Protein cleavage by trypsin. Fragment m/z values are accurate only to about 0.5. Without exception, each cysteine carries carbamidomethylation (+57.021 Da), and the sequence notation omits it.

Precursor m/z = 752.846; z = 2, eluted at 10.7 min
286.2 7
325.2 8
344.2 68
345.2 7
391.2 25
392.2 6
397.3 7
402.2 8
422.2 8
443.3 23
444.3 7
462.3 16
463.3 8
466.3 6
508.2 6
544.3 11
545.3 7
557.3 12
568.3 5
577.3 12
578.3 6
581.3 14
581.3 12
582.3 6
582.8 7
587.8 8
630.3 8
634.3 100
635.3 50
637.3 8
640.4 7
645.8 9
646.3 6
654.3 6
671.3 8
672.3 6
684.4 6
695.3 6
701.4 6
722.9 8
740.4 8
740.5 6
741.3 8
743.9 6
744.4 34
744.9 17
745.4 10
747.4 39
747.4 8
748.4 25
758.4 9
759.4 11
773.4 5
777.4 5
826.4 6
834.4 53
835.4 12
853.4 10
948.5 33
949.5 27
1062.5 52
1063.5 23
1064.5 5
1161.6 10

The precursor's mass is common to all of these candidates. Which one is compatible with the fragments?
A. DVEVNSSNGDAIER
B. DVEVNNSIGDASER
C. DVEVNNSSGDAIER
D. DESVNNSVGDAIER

B
A count of matched b and y ions gives 9 for A, 17 for B, 13 for C and 4 for D.

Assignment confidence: 99%
Labelled peaks:
391.2,y3+
462.3,y4+
577.3,y5+
634.3,y6+
747.4,y7+
834.4,y8+
948.5,y9+
1062.5,y10+
1161.6,y11+
581.3,y11++
645.8,y12++
695.3,y13++
344.2,b3+
443.3,b4+
557.3,b5+
671.3,b6+
758.4,b7+
286.2,y2-H2O+
654.3,b6-NH3+
740.4,b7-H2O+
853.4,b8-H2O+
743.9,parent-H2O++
392.2,y3+ isotope
578.3,y5+ isotope
635.3,y6+ isotope
835.4,y8+ isotope
1063.5,y10+ isotope